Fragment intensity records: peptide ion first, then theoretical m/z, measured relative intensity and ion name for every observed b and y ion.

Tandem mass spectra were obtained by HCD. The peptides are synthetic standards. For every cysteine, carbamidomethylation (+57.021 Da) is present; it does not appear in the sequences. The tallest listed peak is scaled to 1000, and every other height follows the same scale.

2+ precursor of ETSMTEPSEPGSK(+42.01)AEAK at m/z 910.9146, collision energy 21
218.150; 20 <y2+>
318.130; 20 <b3+>
347.193; 20 <y3+>
449.170; 20 <b4+>
550.218; 60 <b5+>
571.788; 70 <y11++>
636.309; 10 <y12++>
679.260; 260 <b6+>
686.833; 30 <y13++>
752.353; 30 <y14++>
795.869; 80 <y15++>
829.441; 400 <y8+>
958.484; 20 <y9+>
992.388; 140 <b9+>
1045.516; 20 <y10+>
1142.569; 1000 <y11+>
1271.611; 160 <y12+>
1372.659; 80 <y13+>

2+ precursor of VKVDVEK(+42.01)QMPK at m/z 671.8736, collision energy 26
147.113; 20 <y1+>
228.171; 390 <b2+>
244.166; 310 <y2+>
327.239; 190 <b3+>
375.206; 80 <y3+>
442.266; 130 <b4+>
451.244; 20 <y7++>
503.265; 60 <y4+>
541.334; 70 <b5+>
558.292; 20 <y9++>
622.339; 450 <y10++>
670.377; 70 <b6+>
673.370; 150 <y5+>
802.413; 210 <y6+>
840.483; 50 <b7+>
901.481; 190 <y7+>
968.541; 80 <b8+>
1016.508; 520 <y8+>
1099.582; 340 <b9+>
1115.577; 1000 <y9+>

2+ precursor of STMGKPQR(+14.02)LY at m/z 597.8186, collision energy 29
189.087; 70 <b2+>
320.127; 10 <b3+>
345.700; 20 <y5++>
377.149; 60 <b4+>
409.748; 40 <y6++>
438.259; 70 <y7++>
450.740; 30 <b8++>
465.282; 20 <y3+>
503.779; 210 <y8++>
505.244; 30 <b5+>
507.282; 40 <b9++>
554.303; 60 <y9++>
593.341; 20 <y4+>
690.393; 1000 <y5+>
818.488; 50 <y6+>
875.510; 220 <y7+>
1006.550; 110 <y8+>

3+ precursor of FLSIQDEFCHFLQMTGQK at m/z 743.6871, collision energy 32
147.113; 170 <y1+>
261.160; 400 <b2+>
332.193; 50 <y3+>
348.192; 160 <b3+>
433.241; 100 <y4+>
545.279; 50 <y9++>
564.281; 100 <y5+>
692.340; 140 <y6+>
763.350; 80 <y12++>
805.424; 170 <y7+>
820.863; 280 <y13++>
884.893; 330 <y14++>
941.435; 100 <y15++>
952.492; 200 <y8+>
984.951; 1000 <y16++>
1041.493; 60 <y17++>
1089.551; 180 <y9+>
1249.582; 90 <y10+>
1396.650; 70 <y11+>
1640.720; 80 <y13+>

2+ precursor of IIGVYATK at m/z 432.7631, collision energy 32
147.113; 60 <y1+>
227.175; 120 <b2+>
248.160; 250 <y2+>
284.197; 30 <b3+>
319.198; 210 <y3+>
482.261; 250 <y4+>
581.329; 40 <y5+>
638.351; 1000 <y6+>
751.435; 270 <y7+>

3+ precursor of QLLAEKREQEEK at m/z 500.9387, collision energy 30
147.113; 170 <y1+>
242.150; 60 <b2+>
276.155; 160 <y2+>
355.234; 40 <b3+>
409.704; 30 <y6++>
473.751; 370 <y7++>
484.780; 20 <b8++>
538.273; 210 <y8++>
573.791; 690 <y9++>
613.330; 30 <b10++>
630.333; 1000 <y10++>
662.299; 20 <y5+>
677.852; 90 <b11++>
686.875; 180 <y11++>

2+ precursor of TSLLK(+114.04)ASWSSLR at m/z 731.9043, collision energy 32
175.119; 60 <y1+>
189.087; 100 <b2+>
288.203; 20 <y2+>
302.171; 190 <b3+>
375.235; 60 <y3+>
415.255; 50 <b4+>
462.267; 120 <y4+>
524.780; 120 <y8++>
581.322; 160 <y9++>
637.864; 60 <y10++>
648.346; 120 <y5+>
657.393; 70 <b5+>
728.430; 30 <b6+>
735.378; 470 <y6+>
806.416; 1000 <y7+>
1048.553; 640 <y8+>
1161.637; 250 <y9+>
1274.722; 50 <y10+>

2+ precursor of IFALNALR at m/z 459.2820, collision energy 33
175.119; 100 <y1+>
261.160; 200 <b2+>
288.203; 20 <y2+>
332.197; 60 <b3+>
359.240; 40 <y3+>
473.283; 190 <y4+>
586.367; 270 <y5+>
657.404; 1000 <y6+>
804.473; 280 <y7+>

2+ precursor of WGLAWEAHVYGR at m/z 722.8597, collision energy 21
232.140; 100 <y2+>
244.108; 330 <b2+>
357.192; 340 <b3+>
395.204; 430 <y3+>
428.229; 430 <b4+>
494.272; 290 <y4+>
509.249; 80 <y8++>
544.767; 590 <y9++>
601.309; 550 <y10++>
614.309; 320 <b5+>
629.820; 450 <y11++>
631.331; 440 <y5+>
702.368; 580 <y6+>
743.351; 240 <b6+>
814.388; 100 <b7+>
831.411; 800 <y7+>
951.447; 320 <b8+>
1017.490; 1000 <y8+>
1050.516; 340 <b9+>
1088.527; 400 <y9+>
1213.579; 110 <b10+>

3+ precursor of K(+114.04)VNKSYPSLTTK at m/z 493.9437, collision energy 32
147.113; 90 <y1+>
248.160; 70 <y2+>
323.692; 420 <y6++>
336.195; 50 <b5++>
342.214; 70 <b2+>
349.208; 120 <y3+>
405.224; 30 <y7++>
417.727; 20 <b6++>
456.257; 80 <b3+>
462.292; 80 <y4+>
466.253; 20 <b7++>
549.324; 260 <y5+>
569.809; 70 <y10++>
584.351; 70 <b4+>
616.835; 20 <b10++>
619.343; 60 <y11++>
646.377; 1000 <y6+>
671.383; 160 <b5+>
809.440; 90 <y7+>
834.447; 90 <b6+>
896.472; 90 <y8+>
1138.610; 20 <y10+>

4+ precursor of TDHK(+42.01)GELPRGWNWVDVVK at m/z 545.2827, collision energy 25
147.113; 50 <y1+>
230.642; 20 <y4++>
246.181; 60 <y2+>
280.176; 30 <y5++>
345.250; 50 <y3+>
354.141; 20 <b3+>
355.659; 50 <b6++>
373.216; 50 <y6++>
412.201; 90 <b7++>
460.277; 580 <y4+>
478.569; 30 <b12+++>
524.246; 30 <b4+>
540.595; 40 <b13+++>
559.345; 410 <y5+>
654.683; 30 <y16+++>
660.328; 70 <b11++>
678.006; 40 <b17+++>
678.365; 390 <y11++>
693.025; 50 <y17+++>
710.310; 150 <b6+>
717.350; 1000 <b12++>
734.907; 50 <y12++>
745.424; 80 <y6+>
810.389; 330 <b13++>
823.394; 40 <b7+>
917.437; 30 <b15++>

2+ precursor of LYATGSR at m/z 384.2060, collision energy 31
175.119; 130 <y1+>
277.155; 120 <b2+>
319.172; 70 <y3+>
420.220; 240 <y4+>
491.257; 1000 <y5+>
654.321; 370 <y6+>